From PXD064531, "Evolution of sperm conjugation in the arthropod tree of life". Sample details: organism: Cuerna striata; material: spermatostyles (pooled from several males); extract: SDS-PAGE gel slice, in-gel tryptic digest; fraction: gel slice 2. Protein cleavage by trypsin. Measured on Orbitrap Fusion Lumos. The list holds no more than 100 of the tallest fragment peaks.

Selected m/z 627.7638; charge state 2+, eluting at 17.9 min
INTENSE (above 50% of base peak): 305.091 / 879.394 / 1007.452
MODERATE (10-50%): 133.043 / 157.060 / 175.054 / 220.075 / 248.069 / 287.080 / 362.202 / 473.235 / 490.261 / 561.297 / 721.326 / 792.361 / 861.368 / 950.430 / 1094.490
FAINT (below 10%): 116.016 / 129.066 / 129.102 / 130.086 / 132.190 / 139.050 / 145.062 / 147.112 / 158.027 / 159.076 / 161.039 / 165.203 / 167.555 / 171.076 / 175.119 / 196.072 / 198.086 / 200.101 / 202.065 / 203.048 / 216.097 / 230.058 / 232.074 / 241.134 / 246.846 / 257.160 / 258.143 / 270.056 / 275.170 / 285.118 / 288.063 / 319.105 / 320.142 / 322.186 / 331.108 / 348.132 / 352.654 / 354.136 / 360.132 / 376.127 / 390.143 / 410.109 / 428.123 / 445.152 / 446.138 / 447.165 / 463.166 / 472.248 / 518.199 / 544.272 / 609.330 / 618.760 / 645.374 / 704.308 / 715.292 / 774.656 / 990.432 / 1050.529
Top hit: C[Carbamidomethyl]SGASAC[Carbamidomethyl]AQSQK (99%)
Modifications: carbamidomethylation on C1 and carbamidomethylation on C7 | Chemical formula: C46H79N17O20S2 | Theoretical neutral mass: 1253.5129 Da | Precursor mass error: +0.1 ppm | Matched intensity: 84% | Backbone bonds with an ion: 11 of 11 | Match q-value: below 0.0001 | From protein: Uncharacterized protein (g.13460, A0A1B6G8T2) | Precursor neutral mass: 1253.513 Da
Peak annotations: 147.11 y1; 275.17 y2; 362.20 y3; 490.26 y4; 561.30 y5; 721.33 y6; 792.36 y7; 879.39 y8; 950.43 y9; 1007.45 y10; 1094.49 y11; 248.07 b2; 305.09 b3; 376.13 b4; 129.10 y1-H2O; 130.09 y1-NH3; 257.16 y2-H2O; 258.14 y2-NH3; 472.25 y4-H2O; 473.24 y4-NH3; 544.27 y5-NH3; 704.31 y6-NH3; 352.65 y6-NH3^2; 990.43 y10-NH3; 230.06 b2-H2O; 287.08 b3-H2O; 445.15 b5-H2O; 133.04 a1; 220.08 a2; 348.13 a4; 618.76 precursor-H2O^2; 129.07 internal GA; 145.06 internal SG; 159.08 internal AS; 198.09 internal QS-H2O; 200.10 internal AQ; 216.10 internal QS; 232.07 internal AC[Carbamidomethyl]; 319.11 internal SAC[Carbamidomethyl]; 360.13 internal C[Carbamidomethyl]AQ; 390.14 internal ASAC[Carbamidomethyl]; 447.17 internal C[Carbamidomethyl]AQS